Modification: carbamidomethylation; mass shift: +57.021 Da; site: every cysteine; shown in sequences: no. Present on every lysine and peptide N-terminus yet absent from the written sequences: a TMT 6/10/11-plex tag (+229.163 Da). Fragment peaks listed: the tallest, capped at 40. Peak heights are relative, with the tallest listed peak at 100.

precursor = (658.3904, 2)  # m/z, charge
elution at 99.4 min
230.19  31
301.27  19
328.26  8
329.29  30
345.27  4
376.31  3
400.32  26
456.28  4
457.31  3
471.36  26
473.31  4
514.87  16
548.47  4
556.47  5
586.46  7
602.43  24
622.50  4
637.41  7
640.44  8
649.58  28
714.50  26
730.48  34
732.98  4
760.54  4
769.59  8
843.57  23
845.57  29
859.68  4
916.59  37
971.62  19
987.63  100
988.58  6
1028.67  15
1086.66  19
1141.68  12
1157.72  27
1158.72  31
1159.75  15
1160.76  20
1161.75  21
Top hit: VAAMGALQGLR
Confidence: 99%
Modifications: only the fixed ones
Molecular formula: C54[13C]4H103N16[15N]O15S
Matched intensity: 68%
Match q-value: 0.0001
Species: Homo sapiens
Fragment matches: 301.27 [a1] | 328.26 [y3-NH3] | 329.29 [b1] | 345.27 [y3] | 400.32 [b2] | 456.28 [y4-NH3] | 471.36 [b3] | 473.31 [y4] | 586.46 [y5] | 602.43 [b4] | 640.44 [y6-NH3] | 649.58 [parent-H2O++] | 714.50 [y7] | 730.48 [b6] | 843.57 [b7] | 845.57 [y8] | 916.59 [y9] | 971.62 [b8] | 987.63 [y10] | 988.58 [y10 iso1] | 1028.67 [b9] | 1141.68 [b10]

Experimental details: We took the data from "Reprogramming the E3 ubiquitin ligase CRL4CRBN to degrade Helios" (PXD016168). Sample species: Homo sapiens. Conditions of this sample: run type: fraction series; strain: Jurkat; material: cells; health: T-cell acute lymphoblastic leukemia cell line; time: 4 hours; tmt channels: vehicle (DMSO) x3, ALV1 1 µM, ALV2 1 µM; fraction: 11. The digesting enzyme was trypsin. The instrument was Orbitrap Fusion Lumos, and the fragmentation method was CID. MS2 resolution: low (0.5 m/z tolerance).